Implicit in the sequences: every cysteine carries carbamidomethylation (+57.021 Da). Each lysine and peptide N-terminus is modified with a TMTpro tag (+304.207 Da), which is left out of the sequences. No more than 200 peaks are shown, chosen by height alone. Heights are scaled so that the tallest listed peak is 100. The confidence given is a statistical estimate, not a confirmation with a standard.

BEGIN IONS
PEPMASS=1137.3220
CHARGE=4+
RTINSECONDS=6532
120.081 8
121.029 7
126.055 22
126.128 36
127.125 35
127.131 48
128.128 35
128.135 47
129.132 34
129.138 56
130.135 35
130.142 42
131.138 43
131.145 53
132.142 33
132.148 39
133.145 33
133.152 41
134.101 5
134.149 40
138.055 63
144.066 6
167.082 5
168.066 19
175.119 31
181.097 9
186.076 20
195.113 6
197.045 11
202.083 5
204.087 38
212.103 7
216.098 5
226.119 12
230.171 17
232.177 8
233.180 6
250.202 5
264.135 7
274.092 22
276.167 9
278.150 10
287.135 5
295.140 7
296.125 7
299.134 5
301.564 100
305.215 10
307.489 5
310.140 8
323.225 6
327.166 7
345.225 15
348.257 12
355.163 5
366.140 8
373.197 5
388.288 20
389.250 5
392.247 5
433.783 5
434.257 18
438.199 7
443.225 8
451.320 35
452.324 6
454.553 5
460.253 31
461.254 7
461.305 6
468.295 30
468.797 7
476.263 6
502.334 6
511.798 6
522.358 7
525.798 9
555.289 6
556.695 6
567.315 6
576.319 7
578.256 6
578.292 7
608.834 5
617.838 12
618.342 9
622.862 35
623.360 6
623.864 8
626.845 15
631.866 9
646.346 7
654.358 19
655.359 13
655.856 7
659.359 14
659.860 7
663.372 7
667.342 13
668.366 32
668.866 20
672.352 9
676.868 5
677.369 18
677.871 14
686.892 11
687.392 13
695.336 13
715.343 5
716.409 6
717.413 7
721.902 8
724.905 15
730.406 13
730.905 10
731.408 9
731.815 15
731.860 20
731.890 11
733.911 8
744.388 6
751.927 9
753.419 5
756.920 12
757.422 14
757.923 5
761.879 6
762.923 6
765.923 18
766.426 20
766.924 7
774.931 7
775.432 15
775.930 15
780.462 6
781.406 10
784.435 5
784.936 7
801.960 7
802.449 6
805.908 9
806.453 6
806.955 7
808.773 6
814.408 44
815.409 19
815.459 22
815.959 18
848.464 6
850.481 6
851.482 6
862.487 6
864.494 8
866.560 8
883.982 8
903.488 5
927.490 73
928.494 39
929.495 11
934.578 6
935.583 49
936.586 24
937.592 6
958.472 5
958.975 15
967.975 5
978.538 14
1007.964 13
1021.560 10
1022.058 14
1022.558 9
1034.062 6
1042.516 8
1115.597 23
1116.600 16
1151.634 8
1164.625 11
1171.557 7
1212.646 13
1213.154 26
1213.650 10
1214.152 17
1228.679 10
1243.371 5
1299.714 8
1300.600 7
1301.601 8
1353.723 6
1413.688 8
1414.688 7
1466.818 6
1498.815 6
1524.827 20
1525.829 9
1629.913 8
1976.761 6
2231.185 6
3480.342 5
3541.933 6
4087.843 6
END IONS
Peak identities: y1 (175.119), y2 (276.167), y3 (389.250), y4 (502.334), y8 (978.538), y9 (1115.597), y10 (1228.679), y11 (1299.714), y13 (1524.827), y13 2+ (762.923), b5 (864.494), b6 2+ (476.263), b7 2+ (525.798), b8 (1151.634), b8 2+ (576.319), b9 2+ (626.845), b10 (1353.723), b10 2+ (677.369), b11 (1466.818), b11 2+ (733.911), b12 2+ (784.435), b13 2+ (848.464), b14 2+ (883.982), b8-H2O 2+ (567.315), b9-H2O 2+ (617.838), b10-H2O 2+ (668.366), b11-H2O 2+ (724.905), b12-H2O 2+ (775.432), immonium F (120.081), cleaved tag (305.215), reporter (126.128), reporter (127.125), reporter (127.131), reporter (128.128), reporter (128.135), reporter (129.132), reporter (129.138), reporter (130.135), reporter (130.142), reporter (131.138), reporter (131.145), reporter (132.142), reporter (132.148), reporter (133.145), reporter (133.152), reporter (134.149), b9-H2O 2+ M+1 (618.342), b10-H2O 2+ M+1 (668.866), b10 2+ M+1 (677.871), b12-H2O 2+ M+1 (775.930), b12 2+ M+1 (784.936), y9 M+1 (1116.600), y13 M+1 (1525.829)
Peptide: RTNTSSVTTTITQATATANTANTENS[Phospho]PQALHNSQFLLTR, probability 40%; else RTNTSSVTTTITQATAT[Phospho]ANTANTENSPQALHNSQFLLTR, probability 10%; else RTNTSSVTTTIT[Phospho]QATATANTANTENSPQALHNSQFLLTR, probability 5%; else RTNTSSVTTTITQAT[Phospho]ATANTANTENSPQALHNSQFLLTR, probability 5%
Precursor neutral mass: 4545.259 Da

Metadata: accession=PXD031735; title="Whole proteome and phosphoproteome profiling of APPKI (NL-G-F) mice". The sample was sourced from Mus musculus. Experimental condition: material: brain. Proteolysis: trypsin. Fragmentation was carried out by HCD, with Q Exactive HF as the instrument.